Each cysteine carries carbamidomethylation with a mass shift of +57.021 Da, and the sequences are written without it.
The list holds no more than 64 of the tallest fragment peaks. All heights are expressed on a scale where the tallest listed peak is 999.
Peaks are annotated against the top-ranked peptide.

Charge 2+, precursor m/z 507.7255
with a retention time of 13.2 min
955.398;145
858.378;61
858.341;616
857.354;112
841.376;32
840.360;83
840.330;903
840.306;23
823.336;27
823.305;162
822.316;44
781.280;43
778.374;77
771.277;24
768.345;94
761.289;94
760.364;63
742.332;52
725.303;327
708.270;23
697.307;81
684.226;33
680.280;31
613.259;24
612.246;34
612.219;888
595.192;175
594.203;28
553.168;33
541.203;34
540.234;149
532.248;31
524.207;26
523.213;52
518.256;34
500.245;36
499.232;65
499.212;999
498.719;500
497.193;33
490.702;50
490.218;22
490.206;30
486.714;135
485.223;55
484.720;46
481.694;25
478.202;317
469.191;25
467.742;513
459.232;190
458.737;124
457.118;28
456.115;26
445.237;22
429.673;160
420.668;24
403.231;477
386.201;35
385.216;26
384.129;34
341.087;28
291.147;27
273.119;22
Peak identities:
mz,ion
499.212,prec-NH3²⁺
840.330,b6
612.219,b4
858.341,y6
498.719,prec-H2O²⁺
403.231,y3
725.303,b5
595.192,b4-NH3
823.305,b6-NH3
429.673,y6²⁺
458.737,prec-H3PO4²⁺
761.289,y5
697.307,a5
822.316,b6-H2O
500.245,y4-H2O
386.201,y3-NH3
518.256,y4
497.193,b3
684.226,internal-PY[+79.9663]DLD
341.087,internal-PY[+79.9663]
594.203,b4-H2O
456.115,internal-PY[+79.9663]D
385.216,y3-H2O
420.668,b6²⁺
708.270,b5-NH3
273.119,y2-NH3
Best hit: RPY[+79.9663]DLDR [0.99]
PTMs: phosphorylation on Y3
Theoretical neutral mass: 1013.4332 Da
Precursor mass error: +3.2 ppm
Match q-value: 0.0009
Neutral mass: 1013.436 Da

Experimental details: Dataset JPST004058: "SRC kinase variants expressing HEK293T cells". Species: Homo sapiens. The sample: strain: HEK293T; material: cell lysate; extract: TiO2 phosphopeptide enrichment. Protease: trypsin.